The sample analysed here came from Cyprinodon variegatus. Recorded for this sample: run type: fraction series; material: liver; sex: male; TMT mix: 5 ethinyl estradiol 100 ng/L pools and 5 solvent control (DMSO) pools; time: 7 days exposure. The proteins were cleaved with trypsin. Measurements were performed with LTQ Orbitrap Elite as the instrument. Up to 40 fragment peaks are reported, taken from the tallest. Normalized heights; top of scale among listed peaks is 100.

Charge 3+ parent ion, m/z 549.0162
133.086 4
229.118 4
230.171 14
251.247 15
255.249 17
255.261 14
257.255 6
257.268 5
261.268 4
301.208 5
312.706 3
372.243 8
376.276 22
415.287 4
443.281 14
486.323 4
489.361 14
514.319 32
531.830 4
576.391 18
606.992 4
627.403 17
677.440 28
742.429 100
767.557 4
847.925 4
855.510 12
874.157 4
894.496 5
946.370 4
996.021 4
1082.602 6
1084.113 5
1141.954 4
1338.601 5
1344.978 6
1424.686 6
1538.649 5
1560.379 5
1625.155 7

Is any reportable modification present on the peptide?
Yes, a TMT 6/10/11-plex tag on the N-terminus and a TMT 6/10/11-plex tag on K12.

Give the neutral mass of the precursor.
The calculation (m/z − 1.00728) × 3 returns 1644.027 Da.

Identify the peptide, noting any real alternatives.
(tmt)-AAAALDLLTSLK(tmt)
ID confidence: 99%

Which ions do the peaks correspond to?
376.276 = y1 +K(tmt); 489.361 = y2 +L; 576.391 = y3 +S; 677.440 = y4 +T; 301.208 = b1 +(tmt)-A; 372.243 = b2 +A; 443.281 = b3 +A; 514.319 = b4 +A; 627.403 = b5 +L; 742.429 = b6 +D; 855.510 = b7 +L; 415.287 = a3; 486.323 = a4; 229.118 = int(LD); 230.171 = tag ion

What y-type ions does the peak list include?
y1, y2, y3 and y4.

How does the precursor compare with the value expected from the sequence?
The calculated m/z is 549.0149, so the error is +2.4 ppm.

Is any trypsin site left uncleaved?
Zero missed sites.